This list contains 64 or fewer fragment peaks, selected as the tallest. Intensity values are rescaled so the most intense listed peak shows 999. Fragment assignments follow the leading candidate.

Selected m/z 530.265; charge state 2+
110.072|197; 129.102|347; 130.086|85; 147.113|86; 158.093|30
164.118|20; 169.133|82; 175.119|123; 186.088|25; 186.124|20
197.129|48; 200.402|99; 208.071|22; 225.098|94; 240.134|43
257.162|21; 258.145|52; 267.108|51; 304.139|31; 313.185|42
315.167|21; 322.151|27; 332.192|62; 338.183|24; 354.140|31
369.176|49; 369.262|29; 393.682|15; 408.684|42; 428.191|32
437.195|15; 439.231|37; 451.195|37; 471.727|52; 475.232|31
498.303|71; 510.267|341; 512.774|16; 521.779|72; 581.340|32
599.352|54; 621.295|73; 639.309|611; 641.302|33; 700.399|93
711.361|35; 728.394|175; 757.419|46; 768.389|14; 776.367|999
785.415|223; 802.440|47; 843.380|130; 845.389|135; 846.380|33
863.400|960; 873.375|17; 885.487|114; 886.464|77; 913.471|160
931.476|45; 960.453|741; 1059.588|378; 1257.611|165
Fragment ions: 110.072 [imm H], 158.093 [y1-NH3], 169.133 [a2], 175.119 [y1], 197.129 [b2], 225.098 [internal-SH], 267.108 [internal-HE], 304.139 [internal-PSH-H2O], 322.151 [internal-PSH], 338.183 [y2], 354.140 [internal-SHE], 439.231 [y3], 451.195 [internal-PSHE], 471.727 [y8-H2O++], 510.267 [y4], 621.295 [b6], 639.309 [y5], 776.367 [y6], 845.389 [y7-H2O], 846.380 [y7-NH3], 863.400 [y7], 960.453 [y8]
Peptide candidates:
  VPSHEATYR (confidence 99%)
Bond coverage: 8 of 8
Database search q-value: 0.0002
Protein match: Vitellogenin (LOC726783, A0A7M7G8T6)
Residues: 14-22
Protein's organism: Apis mellifera
Observed mass: 1058.515 Da
Residues the ladder does not order: none

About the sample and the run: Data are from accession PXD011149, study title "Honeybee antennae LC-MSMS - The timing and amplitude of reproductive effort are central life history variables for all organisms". organism=Apis mellifera. The study asks why honey bees selected for royal jelly production raise far more queens, focusing on sensory differences in nurse bees. Antennal proteomes of nurse bees from unselected Italian bees and royal jelly bees (3 colonies each) were compared by label-free quantification. Cleaved with trypsin. Note that the instrument was Q Exactive.